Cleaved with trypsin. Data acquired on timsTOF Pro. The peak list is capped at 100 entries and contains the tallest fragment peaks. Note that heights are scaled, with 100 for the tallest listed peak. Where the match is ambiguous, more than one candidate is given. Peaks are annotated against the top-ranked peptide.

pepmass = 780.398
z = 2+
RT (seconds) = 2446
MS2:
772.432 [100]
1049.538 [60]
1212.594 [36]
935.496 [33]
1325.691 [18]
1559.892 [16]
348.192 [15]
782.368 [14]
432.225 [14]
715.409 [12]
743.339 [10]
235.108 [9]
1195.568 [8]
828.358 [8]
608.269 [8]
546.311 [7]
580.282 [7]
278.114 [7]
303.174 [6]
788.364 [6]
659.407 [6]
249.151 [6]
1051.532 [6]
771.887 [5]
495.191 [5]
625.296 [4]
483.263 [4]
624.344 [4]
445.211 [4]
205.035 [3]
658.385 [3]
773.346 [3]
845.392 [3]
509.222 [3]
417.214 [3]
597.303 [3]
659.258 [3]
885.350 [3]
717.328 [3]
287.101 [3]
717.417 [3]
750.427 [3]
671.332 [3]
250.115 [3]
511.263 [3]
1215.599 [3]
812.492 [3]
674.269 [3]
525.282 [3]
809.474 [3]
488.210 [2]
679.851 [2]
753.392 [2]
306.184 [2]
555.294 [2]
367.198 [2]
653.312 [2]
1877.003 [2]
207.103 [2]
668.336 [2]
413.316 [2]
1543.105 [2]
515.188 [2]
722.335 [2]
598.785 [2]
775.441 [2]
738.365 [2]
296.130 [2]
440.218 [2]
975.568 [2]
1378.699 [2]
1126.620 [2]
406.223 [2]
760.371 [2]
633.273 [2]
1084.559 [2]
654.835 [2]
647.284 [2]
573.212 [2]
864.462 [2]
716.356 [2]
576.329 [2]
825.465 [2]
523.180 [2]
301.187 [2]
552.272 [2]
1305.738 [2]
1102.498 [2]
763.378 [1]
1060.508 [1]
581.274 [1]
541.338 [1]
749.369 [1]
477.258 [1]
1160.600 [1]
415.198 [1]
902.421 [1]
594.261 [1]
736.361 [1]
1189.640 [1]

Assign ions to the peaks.
- 303.174: y3 +GAR
- 432.225: y4 +E
- 658.385: y6 +LI
- 715.409: y7 +G
- 772.432: y8 +G
- 935.496: y9 +Y
- 1049.538: y10 +N
- 525.282: y10^2
- 1212.594: y11 +Y
- 1325.691: y12 +L
- 235.108: b2 +AY
- 348.192: b3 +L
- 511.263: b4 +Y
- 625.296: b5 +N
- 788.364: b6 +Y
- 845.392: b7 +G
- 902.421: b8 +G
- 415.198: y4-NH3
- 1195.568: y11-NH3
- 654.835: y12-NH3^2
- 736.361: y13-NH3^2
- 608.269: b5-NH3
- 828.358: b7-NH3
- 483.263: a4
- 597.303: a5
- 760.371: a6
- 771.887: precursor-NH3^2
- 278.114: YN internal
- 440.218: YLY internal

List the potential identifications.
AYLYNYGGLIEGAR
Estimated probability: 99%

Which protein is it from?
Helix-turn-helix domain-containing protein (SAMN05444388_101657, A0A1M5H1C5), residues 108 to 121.